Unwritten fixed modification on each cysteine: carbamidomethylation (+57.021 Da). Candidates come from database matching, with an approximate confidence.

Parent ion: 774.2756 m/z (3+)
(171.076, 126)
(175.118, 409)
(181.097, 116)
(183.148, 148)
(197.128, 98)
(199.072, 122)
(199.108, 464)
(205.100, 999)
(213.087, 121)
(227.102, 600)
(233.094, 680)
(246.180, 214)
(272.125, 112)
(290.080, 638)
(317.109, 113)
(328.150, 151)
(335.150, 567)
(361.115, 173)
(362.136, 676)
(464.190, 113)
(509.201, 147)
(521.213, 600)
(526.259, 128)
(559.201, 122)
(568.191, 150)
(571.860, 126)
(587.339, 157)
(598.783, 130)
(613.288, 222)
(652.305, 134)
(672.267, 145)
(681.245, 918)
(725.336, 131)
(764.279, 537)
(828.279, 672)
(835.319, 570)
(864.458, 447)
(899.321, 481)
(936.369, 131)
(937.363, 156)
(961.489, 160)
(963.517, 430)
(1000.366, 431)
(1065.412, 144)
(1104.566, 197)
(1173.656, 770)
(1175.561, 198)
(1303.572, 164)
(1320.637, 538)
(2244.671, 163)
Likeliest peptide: TMEFYCEACETAM(+15.99)CGECR
Reliability: 0.99
Modifications: oxidation on M13 | Monoisotopic mass: 2319.8033 Da | Bond coverage: 12 of 17 | Stretches of unproven order: T1-M2, C6-E10
What each peak is:
(171.076, 126) unassigned
(175.118, 409) y(1)
(181.097, 116) unassigned
(183.148, 148) unassigned
(197.128, 98) unassigned
(199.072, 122) unassigned
(199.108, 464) unassigned
(205.100, 999) a(2)
(213.087, 121) unassigned
(227.102, 600) unassigned
(233.094, 680) b(2)
(246.180, 214) unassigned
(272.125, 112) unassigned
(290.080, 638) internal-CE
(317.109, 113) unassigned
(328.150, 151) unassigned
(335.150, 567) y(2)
(361.115, 173) internal-CEA
(362.136, 676) b(3)
(464.190, 113) y(3)
(509.201, 147) b(4)
(521.213, 600) y(4)
(526.259, 128) unassigned
(559.201, 122) unassigned
(568.191, 150) unassigned
(571.860, 126) unassigned
(587.339, 157) unassigned
(598.783, 130) unassigned
(613.288, 222) unassigned
(652.305, 134) unassigned
(672.267, 145) b(5)
(681.245, 918) y(5)
(725.336, 131) unassigned
(764.279, 537) y(6)-CH4SO
(828.279, 672) y(6)
(835.319, 570) y(7)-CH4SO
(864.458, 447) unassigned
(899.321, 481) y(7)
(936.369, 131) y(8)-CH4SO
(937.363, 156) unassigned
(961.489, 160) unassigned
(963.517, 430) unassigned
(1000.366, 431) y(8)
(1065.412, 144) y(9)-CH4SO
(1104.566, 197) unassigned
(1173.656, 770) unassigned
(1175.561, 198) unassigned
(1303.572, 164) unassigned
(1320.637, 538) unassigned
(2244.671, 163) unassigned

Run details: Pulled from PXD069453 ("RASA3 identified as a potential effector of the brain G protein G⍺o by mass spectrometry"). The sample originates from Mus musculus. Sample details: material: whole brain lysate immunoprecipitate; treatment: control IgG IP; extract: gel plug in-gel tryptic digest. Protease used: trypsin. What were the spectra measured on? Q Exactive Plus.